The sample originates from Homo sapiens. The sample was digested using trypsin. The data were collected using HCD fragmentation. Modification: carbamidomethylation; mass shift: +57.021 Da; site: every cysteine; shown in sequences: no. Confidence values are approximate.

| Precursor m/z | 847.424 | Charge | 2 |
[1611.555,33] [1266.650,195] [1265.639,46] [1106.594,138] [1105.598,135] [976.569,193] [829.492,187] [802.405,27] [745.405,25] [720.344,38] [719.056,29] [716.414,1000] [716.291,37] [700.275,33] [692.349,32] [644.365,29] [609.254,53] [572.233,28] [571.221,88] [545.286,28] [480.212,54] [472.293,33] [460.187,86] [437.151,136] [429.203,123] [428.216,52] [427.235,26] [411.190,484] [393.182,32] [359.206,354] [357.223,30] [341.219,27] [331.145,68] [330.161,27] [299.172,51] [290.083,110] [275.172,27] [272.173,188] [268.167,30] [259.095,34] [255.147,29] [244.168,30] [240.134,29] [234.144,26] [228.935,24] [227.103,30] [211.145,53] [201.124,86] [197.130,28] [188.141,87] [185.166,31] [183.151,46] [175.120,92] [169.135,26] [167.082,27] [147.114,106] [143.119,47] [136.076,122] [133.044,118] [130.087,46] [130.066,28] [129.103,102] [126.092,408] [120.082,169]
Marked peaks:
716.41: y6
411.19: b3-H2O
359.21: y3
976.57: y8
272.17: y2
829.49: y7
120.08: immonium F
1106.59: y9 13C
437.15: int. CEF
1105.60: y9
429.20: b3
133.04: immonium C(cam)
290.08: int. CE
175.12: y1
571.22: b4-H2O
201.12: int. LS
211.15: int. LP
1265.64: y10
183.15: int. LP-CO
472.29: y4
700.28: b5-H2O
255.15: y2-NH3
Peptide call: [Acetyl]-EEKCEFLPFLSPR
Confidence: probable, 90%
Other candidates: EEK[Acetyl]CEFLPFLSPR - unlikely, 5%
Modified residues: acetylation on the N-terminus | Formula: C77H116N18O23S | Calculated monoisotopic mass: 1692.8181 Da | Explained intensity: 63% | Backbone bonds with an ion: 9 of 12 | Protein's organism: Homo sapiens | Precursor neutral mass: 1692.833 Da